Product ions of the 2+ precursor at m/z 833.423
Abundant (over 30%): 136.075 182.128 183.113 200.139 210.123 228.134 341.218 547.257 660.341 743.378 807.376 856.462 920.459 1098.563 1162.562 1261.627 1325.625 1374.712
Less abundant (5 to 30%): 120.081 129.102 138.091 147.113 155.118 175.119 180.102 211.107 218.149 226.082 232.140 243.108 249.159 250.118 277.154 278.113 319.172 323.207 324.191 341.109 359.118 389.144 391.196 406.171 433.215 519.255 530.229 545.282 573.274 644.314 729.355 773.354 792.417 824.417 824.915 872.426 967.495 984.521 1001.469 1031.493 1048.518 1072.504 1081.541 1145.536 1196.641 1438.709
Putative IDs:
  QVLYNQLM(ox)LNNSGR - near certain, 99%
PTMs: oxidation on M8
Intensity explained: 79%
Source protein: cysteine-S-conjugate beta-lyase (COPRO5265_1490, B5Y668)
Protein positions: 135-148
Species: Coprothermobacter proteolyticus
Neutral mass: 1664.831 Da
Fragment assignments: 175.119 (y1); 232.140 (y2); 319.172 (y3); 433.215 (y4); 547.257 (y5); 660.341 (y6); 807.376 (y7); 920.459 (y8); 1048.518 (y9); 1162.562 (y10); 1325.625 (y11); 1438.709 (y12); 228.134 (b2); 341.218 (b3); 530.229 (y5-NH3); 743.378 (y7-CH4SO); 856.462 (y8-CH4SO); 984.521 (y9-CH4SO); 1031.493 (y9-NH3); 1098.563 (y10-CH4SO); 1145.536 (y10-NH3); 573.274 (y10-NH3^2); 1261.627 (y11-CH4SO); 1374.712 (y12-CH4SO); 210.123 (b2-H2O); 211.107 (b2-NH3); 323.207 (b3-H2O); 324.191 (b3-NH3); 729.355 (b6-NH3); 200.139 (a2); 824.417 (precursor-H2O^2); 824.915 (precursor-NH3^2); 243.108 (internal NQ); 249.159 (internal LY-CO); 250.118 (internal YN-CO); 277.154 (internal LY); 278.113 (internal YN); 391.196 (internal LYN); 406.171 (internal YNQ); 519.255 (internal LYNQ); 136.075 (imm. Y)

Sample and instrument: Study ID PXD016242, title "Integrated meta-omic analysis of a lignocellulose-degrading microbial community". Enzyme: trypsin. Instrument: Q Exactive, HCD.